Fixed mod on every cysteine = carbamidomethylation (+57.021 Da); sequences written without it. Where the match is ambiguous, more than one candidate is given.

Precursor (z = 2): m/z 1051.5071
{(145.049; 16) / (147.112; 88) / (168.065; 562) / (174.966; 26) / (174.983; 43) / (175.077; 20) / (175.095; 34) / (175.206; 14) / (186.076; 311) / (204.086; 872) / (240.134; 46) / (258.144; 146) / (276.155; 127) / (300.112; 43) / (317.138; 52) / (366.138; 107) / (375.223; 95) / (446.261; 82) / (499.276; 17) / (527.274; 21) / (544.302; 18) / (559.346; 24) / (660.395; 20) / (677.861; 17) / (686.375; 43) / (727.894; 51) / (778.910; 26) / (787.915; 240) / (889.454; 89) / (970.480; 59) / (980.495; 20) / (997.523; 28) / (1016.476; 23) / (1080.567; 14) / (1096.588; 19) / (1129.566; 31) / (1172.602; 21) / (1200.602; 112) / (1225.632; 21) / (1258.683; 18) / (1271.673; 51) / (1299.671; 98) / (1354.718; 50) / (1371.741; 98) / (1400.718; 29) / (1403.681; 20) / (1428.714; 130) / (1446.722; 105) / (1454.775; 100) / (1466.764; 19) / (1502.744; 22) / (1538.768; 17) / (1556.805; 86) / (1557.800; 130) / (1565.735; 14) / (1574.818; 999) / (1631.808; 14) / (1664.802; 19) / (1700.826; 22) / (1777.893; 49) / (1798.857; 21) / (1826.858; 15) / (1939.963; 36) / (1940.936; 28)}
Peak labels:
147.112 → y1
276.155 → y2
375.223 → y3
446.261 → y4
559.346 → y5
660.395 → y6
317.138 → b2
527.274 → b4
997.523 → b9
1096.588 → b10
1225.632 → b11
258.144 → y2-H2O
300.112 → b2-NH3
980.495 → b9-NH3
168.065 → oxonium HexNAc-2H2O
186.076 → oxonium HexNAc-H2O
204.086 → oxonium HexNAc
366.138 → oxonium HexHexNAc
686.375 → Y0++
787.915 → Y1++
889.454 → Y2++
970.480 → Y3++
1371.741 → Y0
1574.818 → Y1
1777.893 → Y2
1939.963 → Y3
Possible identities:
1) CRPIN[Glycan:HexNAc2Hex2]ATLAVEK | 0.90
Intensity explained: 73%
Bonds covered: 8 of 11
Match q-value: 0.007
Precursor neutral mass: 2101.000 Da
Residues whose order the peaks leave open: C1-R2, P3-I4, N5-A6

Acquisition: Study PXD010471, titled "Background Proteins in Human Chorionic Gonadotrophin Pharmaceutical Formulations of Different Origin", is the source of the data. Biological source: Homo sapiens. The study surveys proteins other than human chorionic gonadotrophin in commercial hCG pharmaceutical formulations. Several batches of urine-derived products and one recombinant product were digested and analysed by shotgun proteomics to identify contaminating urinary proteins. Proteins were proteolysed with trypsin. Acquired on Q Exactive with HCD.